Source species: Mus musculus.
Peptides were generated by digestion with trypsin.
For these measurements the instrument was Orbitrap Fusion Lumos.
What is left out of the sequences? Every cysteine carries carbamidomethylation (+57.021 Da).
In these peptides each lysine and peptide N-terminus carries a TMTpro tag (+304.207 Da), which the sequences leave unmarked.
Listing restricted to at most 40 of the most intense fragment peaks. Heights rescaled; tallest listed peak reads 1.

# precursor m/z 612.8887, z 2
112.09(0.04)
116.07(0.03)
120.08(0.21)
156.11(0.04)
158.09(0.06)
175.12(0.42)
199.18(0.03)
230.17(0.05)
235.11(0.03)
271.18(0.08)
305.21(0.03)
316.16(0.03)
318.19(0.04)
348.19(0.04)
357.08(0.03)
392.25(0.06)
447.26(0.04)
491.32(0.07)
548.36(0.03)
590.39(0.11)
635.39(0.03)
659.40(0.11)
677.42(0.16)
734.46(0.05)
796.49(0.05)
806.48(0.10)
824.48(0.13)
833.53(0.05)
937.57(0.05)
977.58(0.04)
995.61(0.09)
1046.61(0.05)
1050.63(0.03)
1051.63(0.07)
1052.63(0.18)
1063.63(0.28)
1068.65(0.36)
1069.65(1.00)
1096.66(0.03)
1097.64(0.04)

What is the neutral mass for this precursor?
Applying (m/z − 1.00728) × 2 yields 1223.763 Da.

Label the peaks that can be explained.
112.09 = R-NH3 immonium; 120.08 = F immonium; 158.09 = y1-NH3; 175.12 = y1; 271.18 = y2-NH3; 305.21 = cleaved tag; 348.19 = int SFL; 392.25 = b1; 447.26 = int VSFL; 491.32 = b2; 548.36 = y4; 590.39 = b3; 635.39 = y5; 659.40 = b4-H2O; 677.42 = b4; 734.46 = y6; 796.49 = a5; 806.48 = b5-H2O; 824.48 = b5; 833.53 = y7; 937.57 = b6

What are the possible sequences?
SVVSFLLR
Match probability: 0.99
Other possibilities: none found

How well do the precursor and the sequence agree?
Theoretical m/z = 612.8854, thus error = +5.4 ppm.

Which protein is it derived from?
Isoform 2 of Calcium/calmodulin-dependent protein kinase type 1D (Camk1d, Q8BW96-2), residues 339 to 346; the same sequence is also encoded elsewhere (other genes: 2).